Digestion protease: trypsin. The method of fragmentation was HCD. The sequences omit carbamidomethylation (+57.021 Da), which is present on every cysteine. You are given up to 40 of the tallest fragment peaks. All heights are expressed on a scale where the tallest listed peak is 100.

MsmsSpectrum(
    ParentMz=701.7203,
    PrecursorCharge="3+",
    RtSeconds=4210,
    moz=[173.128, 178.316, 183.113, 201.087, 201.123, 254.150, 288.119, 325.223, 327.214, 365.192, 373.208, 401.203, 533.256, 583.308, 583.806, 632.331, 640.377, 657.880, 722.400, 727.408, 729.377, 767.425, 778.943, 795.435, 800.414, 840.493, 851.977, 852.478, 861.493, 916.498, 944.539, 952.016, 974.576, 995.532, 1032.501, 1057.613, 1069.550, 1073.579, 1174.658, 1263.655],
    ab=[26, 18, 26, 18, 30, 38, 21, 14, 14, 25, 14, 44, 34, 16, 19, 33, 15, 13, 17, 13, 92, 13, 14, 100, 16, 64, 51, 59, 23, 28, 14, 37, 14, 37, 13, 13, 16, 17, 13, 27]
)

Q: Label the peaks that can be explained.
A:
| m/z | ion |
|---|---|
| 533.256 | y4 |
| 632.331 | y5 +V |
| 729.377 | y6 +P |
| 365.192 | y6++ |
| 800.414 | y7 +A |
| 1069.550 | y10 +PAT |
| 583.806 | y11++ +P |
| 1263.655 | y12 +P |
| 795.435 | y15++ +GLR |
| 851.977 | y16++ +I |
| 916.498 | y17++ +E |
| 952.016 | y18++ +A |
| 995.532 | y19++ +S |
| 201.123 | b2 +LS |
| 401.203 | b4 +AE |
| 840.493 | b8 |
| 183.113 | b2-H2O |
| 254.150 | b3-H2O |
| 727.408 | b15-H2O++ |
| 173.128 | a2 |
| 373.208 | a4 |
| 201.087 | int AE |
| 288.119 | int SAE |
| 325.223 | int PVK |
| 327.214 | int GLR |
| 583.308 | int PVKEE |
| 852.478 | y16++ isotope |

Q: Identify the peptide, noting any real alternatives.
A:
#1 LSAEIGLRPPPATAPVKEEQ, probability 0.99

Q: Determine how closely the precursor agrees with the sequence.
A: Error +0.9 ppm vs. calculated m/z 701.7197.